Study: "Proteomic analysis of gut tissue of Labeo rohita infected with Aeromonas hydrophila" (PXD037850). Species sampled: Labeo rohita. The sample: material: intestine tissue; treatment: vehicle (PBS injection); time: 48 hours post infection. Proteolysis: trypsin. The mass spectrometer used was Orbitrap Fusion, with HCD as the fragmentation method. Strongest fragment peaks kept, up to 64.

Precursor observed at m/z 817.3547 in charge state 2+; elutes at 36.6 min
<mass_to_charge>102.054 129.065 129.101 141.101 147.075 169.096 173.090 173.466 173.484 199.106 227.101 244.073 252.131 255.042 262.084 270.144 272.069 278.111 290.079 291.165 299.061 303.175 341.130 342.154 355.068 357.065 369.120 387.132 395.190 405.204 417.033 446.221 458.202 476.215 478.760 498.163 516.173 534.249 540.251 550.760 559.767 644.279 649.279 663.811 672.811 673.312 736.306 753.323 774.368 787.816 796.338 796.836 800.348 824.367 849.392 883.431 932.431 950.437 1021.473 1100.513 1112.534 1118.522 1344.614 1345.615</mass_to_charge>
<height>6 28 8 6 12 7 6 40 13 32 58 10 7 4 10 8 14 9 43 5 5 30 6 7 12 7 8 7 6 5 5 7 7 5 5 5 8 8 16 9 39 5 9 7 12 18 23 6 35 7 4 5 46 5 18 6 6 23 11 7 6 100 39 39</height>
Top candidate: EC(+57.02)PEPATLSDENGSK (high)
Elemental formula: C65H104N18O29S; Error: +0.7 ppm; Explained intensity: 64%; Order not shown by the fragments: E1-C2, G13-K15
What each peak is:
a1	102.054
y1-H2O	129.101
int(PA-CO)	141.101
int(PA)	169.096
int(AT)	173.090
int(PE-CO)	199.106
int(PE)	227.101
int(PAT-H2O)	252.131
a2	262.084
int(PAT)	270.144
b2-H2O	272.069
b2	290.079
y3	291.165
b3-H2O	369.120
b3	387.132
int(PEPA)	395.190
y4	405.204
b4-H2O	498.163
b4	516.173
y5	534.249
y11-H2O^2+	550.760
y11^2+	559.767
y6	649.279
y13-H2O^2+	663.811
y13^2+	672.811
y13^2+ 13C	673.312
y7	736.306
y8	849.392
y9-H2O	932.431
y9	950.437
y10	1021.473
y11-H2O	1100.513
y11	1118.522
y13	1344.614
y13 13C	1345.615